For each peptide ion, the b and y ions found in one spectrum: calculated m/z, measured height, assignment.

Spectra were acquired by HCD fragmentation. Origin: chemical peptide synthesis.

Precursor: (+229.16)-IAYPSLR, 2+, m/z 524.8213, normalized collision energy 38
175.119	999	y1
288.203	70	y2
343.254	400	b1
375.235	20	y3
414.291	619	b2
472.288	210	y4
577.355	859	b3
635.351	110	y5
674.407	30	b4
706.388	380	y6
761.440	310	b5
874.524	90	b6

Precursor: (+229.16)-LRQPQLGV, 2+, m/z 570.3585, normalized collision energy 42
118.086	101	y1
175.108	246	y2
288.192	58	y3
343.254	174	b1
362.737	246	b4++
426.766	999	b5++
483.308	232	b6++
499.355	333	b2
511.819	188	b7++
513.303	174	y5
627.414	72	b3
724.467	87	b4
797.463	72	y7
852.525	203	b5

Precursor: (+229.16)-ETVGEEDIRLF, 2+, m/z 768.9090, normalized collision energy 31
279.170	20	y2
359.213	100	b1
435.271	20	y3
460.260	70	b2
548.355	999	y4
559.329	100	b3
616.350	40	b4
629.827	230	b9++
663.382	40	y5
686.370	60	b10++
745.393	90	b5
792.425	40	y6
874.436	60	b6
978.489	60	y8
989.462	709	b7
1077.557	30	y9
1102.547	30	b8
1178.605	70	y10

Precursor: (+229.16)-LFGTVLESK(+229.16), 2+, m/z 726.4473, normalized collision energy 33
343.254	999	b1
376.276	250	y1
463.308	649	y2
490.323	410	b2
547.344	150	b3
592.350	360	y3
648.392	330	b4
705.434	490	y4
747.460	360	b5
804.503	190	y5
860.544	150	b6
905.551	70	y6
962.572	300	y7
989.587	210	b7
1076.619	40	b8
1109.640	390	y8

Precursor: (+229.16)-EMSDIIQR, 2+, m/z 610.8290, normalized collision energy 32
175.119	539	y1
303.178	50	y2
359.213	180	b1
416.262	30	y3
490.253	60	b2
529.346	719	y4
577.285	40	b3
644.373	30	y5
692.312	999	b4
731.405	70	y6
805.396	529	b5
862.445	200	y7
918.480	340	b6
1046.539	180	b7

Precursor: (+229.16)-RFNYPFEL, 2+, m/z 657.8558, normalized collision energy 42
132.102	242	y1
386.271	222	b1
405.727	444	b4++
454.253	999	b5++
505.266	81	y4
527.787	222	b6++
533.340	121	b2
592.309	61	b7++
647.383	454	b3
810.446	333	b4